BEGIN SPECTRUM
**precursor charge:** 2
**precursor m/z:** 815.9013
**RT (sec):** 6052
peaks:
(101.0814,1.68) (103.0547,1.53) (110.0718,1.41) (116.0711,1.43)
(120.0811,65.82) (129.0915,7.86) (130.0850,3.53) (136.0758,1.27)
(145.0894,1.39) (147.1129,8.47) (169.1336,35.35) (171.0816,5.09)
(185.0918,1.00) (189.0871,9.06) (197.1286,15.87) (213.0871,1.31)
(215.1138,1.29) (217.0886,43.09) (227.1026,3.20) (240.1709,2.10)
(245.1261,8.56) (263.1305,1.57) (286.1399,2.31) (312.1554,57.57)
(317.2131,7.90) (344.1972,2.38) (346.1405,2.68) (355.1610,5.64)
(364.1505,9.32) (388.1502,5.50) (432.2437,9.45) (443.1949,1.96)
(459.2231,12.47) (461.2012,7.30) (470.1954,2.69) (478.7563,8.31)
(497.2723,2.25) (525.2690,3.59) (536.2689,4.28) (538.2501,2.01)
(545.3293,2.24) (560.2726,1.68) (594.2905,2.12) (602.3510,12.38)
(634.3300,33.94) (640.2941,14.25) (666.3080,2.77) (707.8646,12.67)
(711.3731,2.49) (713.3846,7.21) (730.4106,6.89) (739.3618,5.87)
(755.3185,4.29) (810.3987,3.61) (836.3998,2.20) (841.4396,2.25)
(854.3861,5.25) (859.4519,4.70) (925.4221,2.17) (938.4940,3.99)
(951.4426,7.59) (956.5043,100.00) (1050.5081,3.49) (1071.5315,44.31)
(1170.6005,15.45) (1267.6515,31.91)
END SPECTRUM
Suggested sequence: TDFPVDPEQGLDVAK
Reliability: 99%
Close rivals: none found
PTMs: none
Error: -0.3 ppm
Explained intensity: 82%
Cleavages seen: 11 of 14
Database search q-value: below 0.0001
From protein: protein disulfide-isomerase (PDIA2, A0A1D5PKM6)
Species: Gallus gallus
Measured neutral mass: 1629.788 Da
Peak assignments:
  120.0811 imm. F
  130.0850 y1-NH3
  147.1129 y1
  169.1336 internal-PV-CO
  185.0918 internal-DP-CO
  189.0871 a2
  197.1286 internal-PV
  213.0871 internal-DP
  227.1026 internal-PE
  245.1261 internal-FP
  286.1399 internal-GLD
  312.1554 internal-PVD
  344.1972 internal-FPV
  346.1405 b3-H2O
  355.1610 internal-PEQ
  364.1505 b3
  432.2437 y4
  443.1949 b4-H2O
  459.2231 internal-DFPV
  461.2012 b4
  478.7563 y9(2+)
  525.2690 internal-PEQGL
  536.2689 y10(2+)
  538.2501 internal-PVDPE
  545.3293 y5
  560.2726 b5
  602.3510 y6
  634.3300 y12(2+)
  640.2941 internal-PEQGLD
  666.3080 internal-PVDPEQ
  707.8646 y13(2+)
  713.3846 y7-NH3
  730.4106 y7
  841.4396 y8-H2O
  859.4519 y8
  938.4940 y9-H2O
  956.5043 y9
  1071.5315 y10
  1170.6005 y11
  1267.6515 y12

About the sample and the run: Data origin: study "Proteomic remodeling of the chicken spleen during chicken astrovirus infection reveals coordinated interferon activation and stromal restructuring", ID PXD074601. Species sampled: Gallus gallus. The study asks how chicken astrovirus infection, linked to white chick syndrome, changes the spleen proteome. Twenty-one-day-old specific-pathogen-free White Leghorn chickens were orally infected with the virus or given PBS, and spleens taken 4 days later were compared by label-free quantitative proteomics and integrated with earlier RNA-seq data. Sample details: strain: specific-pathogen-free White Leghorn; material: spleen; time: 4 days post-infection. The proteins underwent trypsin digestion. MS/MS acquired on Q Exactive.